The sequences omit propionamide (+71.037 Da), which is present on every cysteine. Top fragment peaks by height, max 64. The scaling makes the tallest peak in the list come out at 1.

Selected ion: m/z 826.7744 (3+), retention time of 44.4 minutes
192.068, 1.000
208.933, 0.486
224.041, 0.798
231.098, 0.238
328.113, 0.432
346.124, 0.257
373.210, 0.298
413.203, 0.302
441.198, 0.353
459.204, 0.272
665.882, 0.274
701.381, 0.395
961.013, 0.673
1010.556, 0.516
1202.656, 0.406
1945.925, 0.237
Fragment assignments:
- a2, 231.098
- b3-H2O, 328.113
- b3, 346.124
- b4-H2O, 441.198
- b4, 459.204
- y11²⁺, 665.882
- y6, 701.381
- y16²⁺, 961.013
- y17²⁺, 1010.556
- y10, 1202.656
Plausible peptides:
* EESLVFVQTDKPIYKPEQTVK, probability 90%
Modifications: none; Calculated mass: 2477.3054 Da; Bond coverage: 6 of 20; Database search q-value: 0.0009; From protein: Alpha-2-macroglobulin (A2M, Q7SIH1); Location: 125-145; Organism: Bos taurus; Observed mass: 2477.301 Da

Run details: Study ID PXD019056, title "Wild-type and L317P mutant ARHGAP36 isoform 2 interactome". Species: Mus musculus. Sample conditions: strain: NIH-3T3; material: fibroblast cells; treatment: retroviral transduction of ARHGAP36-LAP; time: 24 hours after transduction; medium: DMEM with 10% calf serum; extract: LAP tandem affinity purification (anti-GFP and S-protein beads), on-bead digest. Enzyme used for proteolysis: trypsin.